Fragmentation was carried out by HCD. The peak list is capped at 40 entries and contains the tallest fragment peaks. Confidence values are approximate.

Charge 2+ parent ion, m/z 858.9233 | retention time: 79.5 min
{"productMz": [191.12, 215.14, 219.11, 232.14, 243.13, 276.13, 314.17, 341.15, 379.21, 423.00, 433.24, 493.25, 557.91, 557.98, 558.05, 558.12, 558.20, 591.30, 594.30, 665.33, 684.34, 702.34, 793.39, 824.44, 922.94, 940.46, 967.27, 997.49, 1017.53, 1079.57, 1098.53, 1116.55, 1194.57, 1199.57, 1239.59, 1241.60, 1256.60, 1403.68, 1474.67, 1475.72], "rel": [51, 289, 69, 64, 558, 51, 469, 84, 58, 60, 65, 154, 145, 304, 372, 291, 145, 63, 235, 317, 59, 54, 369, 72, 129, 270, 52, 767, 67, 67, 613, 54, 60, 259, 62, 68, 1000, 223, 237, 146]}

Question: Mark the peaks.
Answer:
- y2, 232.14
- y3, 379.21
- y4, 493.25
- y5, 594.30
- y6, 665.33
- y7, 793.39
- y8, 940.46
- y9, 997.49
- y10, 1098.53
- y11, 1199.57
- y12, 1256.60
- y13, 1403.68
- y13^2, 702.34
- b2, 243.13
- b3, 314.17
- y11-H2O^2, 591.30
- y12-NH3, 1239.59
- a2, 215.14
- int AF-CO, 191.12
- int AF, 219.11
- int FQ, 276.13

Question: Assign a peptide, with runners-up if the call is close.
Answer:
- LEAFGTTGFQATNFGR - 99%

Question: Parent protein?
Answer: Deoxyhypusine synthase (DHPS, P49366), residues 46 to 61.

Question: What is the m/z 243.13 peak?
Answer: m/z 243.13: b2, the first 2 residues (LE), charge 1+.

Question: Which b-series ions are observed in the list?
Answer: b2 and b3.

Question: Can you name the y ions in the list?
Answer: y2, y3, y4, y5, y6, y7, y8, y9, y10, y11, y12 and y13.